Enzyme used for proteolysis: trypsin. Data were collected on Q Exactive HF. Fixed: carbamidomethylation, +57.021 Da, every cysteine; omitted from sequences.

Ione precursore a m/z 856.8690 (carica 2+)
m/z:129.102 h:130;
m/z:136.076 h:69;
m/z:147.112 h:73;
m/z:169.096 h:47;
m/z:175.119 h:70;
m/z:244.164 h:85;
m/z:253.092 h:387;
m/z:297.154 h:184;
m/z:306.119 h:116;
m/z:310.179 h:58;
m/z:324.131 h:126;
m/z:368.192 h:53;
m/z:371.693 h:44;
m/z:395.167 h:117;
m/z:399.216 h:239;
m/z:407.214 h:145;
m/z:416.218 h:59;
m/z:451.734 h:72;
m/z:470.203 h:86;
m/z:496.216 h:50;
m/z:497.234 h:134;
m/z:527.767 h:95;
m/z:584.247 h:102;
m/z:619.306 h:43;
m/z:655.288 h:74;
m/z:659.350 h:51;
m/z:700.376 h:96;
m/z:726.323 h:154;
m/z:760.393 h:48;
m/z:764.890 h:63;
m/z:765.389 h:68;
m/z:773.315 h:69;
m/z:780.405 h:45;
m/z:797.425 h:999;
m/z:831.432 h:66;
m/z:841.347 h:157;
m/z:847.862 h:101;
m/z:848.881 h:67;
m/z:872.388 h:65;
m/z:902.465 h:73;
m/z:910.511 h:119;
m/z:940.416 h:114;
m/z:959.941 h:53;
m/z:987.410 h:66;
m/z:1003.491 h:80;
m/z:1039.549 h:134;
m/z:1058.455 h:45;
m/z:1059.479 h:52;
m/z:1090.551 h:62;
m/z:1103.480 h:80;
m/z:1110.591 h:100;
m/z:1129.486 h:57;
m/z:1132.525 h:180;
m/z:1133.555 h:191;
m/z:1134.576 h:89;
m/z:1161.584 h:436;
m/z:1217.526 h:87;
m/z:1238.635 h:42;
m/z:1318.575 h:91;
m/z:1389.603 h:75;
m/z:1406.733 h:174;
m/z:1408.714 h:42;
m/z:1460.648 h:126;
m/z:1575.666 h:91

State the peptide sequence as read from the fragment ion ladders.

In neutral form, the 2+ precursor at m/z 856.8690 has a mass of 1711.723 Da.

y ions: C-terminus first, starting mass water plus a proton (19.018):
y1 147.112: +128.094 = K
y2 310.179: +163.067 = Y
y3 470.203: +160.024 = C(+57.02)
y4 584.247: +114.044 = N
y5 655.288: +71.041 = A
y6 726.323: +71.035 = A
y7 841.347: +115.024 = D
y8 940.416: +99.069 = V
y9 1103.480: +163.064 = Y
y10 1217.526: +114.046 = N
y11 1318.575: +101.049 = T
y12 1389.603: +71.028 = A
y13 1460.648: +71.045 = A
y14 1575.666: +115.018 = D
From the end of the y ladder to the whole peptide (MH+): 137.06 = H

b-ion series, N-terminus onward, starting at 1.007 (a proton):
b2 253.092: +252.085 = a gap that could be D + H
b3 324.131: +71.039 = A
b4 395.167: +71.036 = A
b5 496.216: +101.049 = T
b7 773.315: +277.099 = a gap that could be N + Y
b8 872.388: +99.073 = V
b9 987.410: +115.022 = D
b10 1058.455: +71.045 = A
b11 1129.486: +71.031 = A

The matching peptide is HDAATNYVDAANCYK; 1711.726 Da is its calculated mass.

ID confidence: confident
Fragment annotation:
253.09  b2
841.35  y7
726.32  y6
129.10  y1-H2O
324.13  b3
1460.65  y13
395.17  b4
306.12  b3-H2O
940.42  y8
584.25  y4
847.86  precursor-H2O++
1575.67  y14
1318.58  y11
1217.53  y10
470.20  y3
1103.48  y9
1389.60  y12
655.29  y5
147.11  y1
773.32  b7
136.08  Y immonium
987.41  b9
872.39  b8
310.18  y2
1129.49  b11
496.22  b5
1058.46  b10